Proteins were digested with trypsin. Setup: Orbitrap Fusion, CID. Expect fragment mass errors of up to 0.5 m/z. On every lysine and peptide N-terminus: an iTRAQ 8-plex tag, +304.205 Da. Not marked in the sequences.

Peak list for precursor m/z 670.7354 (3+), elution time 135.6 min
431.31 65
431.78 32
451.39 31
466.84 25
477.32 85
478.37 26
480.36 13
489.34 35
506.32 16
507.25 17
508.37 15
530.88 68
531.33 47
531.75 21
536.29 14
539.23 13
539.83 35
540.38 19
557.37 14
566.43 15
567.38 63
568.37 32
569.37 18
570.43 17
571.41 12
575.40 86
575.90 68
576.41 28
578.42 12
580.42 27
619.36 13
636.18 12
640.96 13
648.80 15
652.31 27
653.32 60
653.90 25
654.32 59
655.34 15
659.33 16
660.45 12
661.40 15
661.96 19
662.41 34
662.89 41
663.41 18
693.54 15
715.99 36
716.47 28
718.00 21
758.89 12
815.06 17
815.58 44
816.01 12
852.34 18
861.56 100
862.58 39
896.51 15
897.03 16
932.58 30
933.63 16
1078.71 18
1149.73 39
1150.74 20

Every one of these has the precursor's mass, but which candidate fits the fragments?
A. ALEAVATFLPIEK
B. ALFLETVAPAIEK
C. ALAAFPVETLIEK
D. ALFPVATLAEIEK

B, i.e. ALFLETVAPAIEK. Matched b and y ions by option: 6 for A, 12 for B, 5 for C and 5 for D.

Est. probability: 99%
Marked peaks: y1 +K at 451.39 | y2 +E at 580.42 | y3 +I at 693.54 | y5 +PA at 861.56 | y5^2 at 431.31 | y6 +A at 932.58 | y6^2 at 466.84 | b2 +AL at 489.34 | b7 at 1078.71 | b7^2 at 539.83 | b8 +A at 1149.73 | b8^2 at 575.40 | b10^2 +PA at 659.33 | b11^2 +I at 715.99 | b7-H2O^2 at 530.88 | y5 M+1 at 862.58 | y6 M+1 at 933.63 | b8 M+1 at 1150.74